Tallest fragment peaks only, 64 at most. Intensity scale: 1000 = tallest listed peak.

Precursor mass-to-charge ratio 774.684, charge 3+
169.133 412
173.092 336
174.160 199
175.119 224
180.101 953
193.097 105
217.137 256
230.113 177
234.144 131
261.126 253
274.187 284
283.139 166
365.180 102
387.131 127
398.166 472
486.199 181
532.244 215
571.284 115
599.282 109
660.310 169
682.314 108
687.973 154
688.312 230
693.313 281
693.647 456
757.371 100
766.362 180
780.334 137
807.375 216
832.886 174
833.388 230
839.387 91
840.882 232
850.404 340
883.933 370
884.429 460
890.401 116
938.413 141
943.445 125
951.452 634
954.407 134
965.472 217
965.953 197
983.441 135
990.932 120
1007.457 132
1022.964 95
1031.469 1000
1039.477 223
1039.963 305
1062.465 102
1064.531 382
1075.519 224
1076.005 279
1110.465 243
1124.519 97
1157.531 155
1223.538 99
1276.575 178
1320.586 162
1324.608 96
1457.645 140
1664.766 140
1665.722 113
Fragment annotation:
- y1 +R, 175.12
- y4 +NQD, 532.24
- y5 +Q, 660.31
- y6 +F, 807.38
- y7 +M, 938.41
- y9 +GD, 1110.47
- y10 +I, 1223.54
- y11 +T, 1324.61
- y14 +PDK, 1664.77
- y14^2+, 832.89
- y15^2+ +D, 890.40
- y18^2+ +PGQ, 1031.47
- b2 +LM[Oxidation], 261.13
- y18-17^2+, 1022.96
- int(PGQ), 283.14
- int(PGQD), 398.17
- y14^2+ isotope, 833.39
Possible peptides:
1) LM[Oxidation]PGQDPDKTIGDMFQNQDR (prob. 0.99)
Monoisotopic mass: 2321.0416 Da | Share of listed intensity explained: 27% | From protein: peptidylprolyl isomerase (Fkbp10, G3HLV1)

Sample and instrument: The sample comes from Cricetulus griseus. Cells were lysed in RIPA buffer with sonication, then digested with trypsin by semi-automated SP3. Peptides were separated by nano C18 reversed-phase LC with a 150 min gradient and analysed by Orbitrap DDA (top 20 HCD) in positive mode. Experimental condition: strain: CHO-K1 (monoclonal antibody producing); material: cells; medium: SFM-II; treatment: 37 °C (no shift). Cleavage enzyme: trypsin. Spectra were recorded on Orbitrap Eclipse using HCD fragmentation.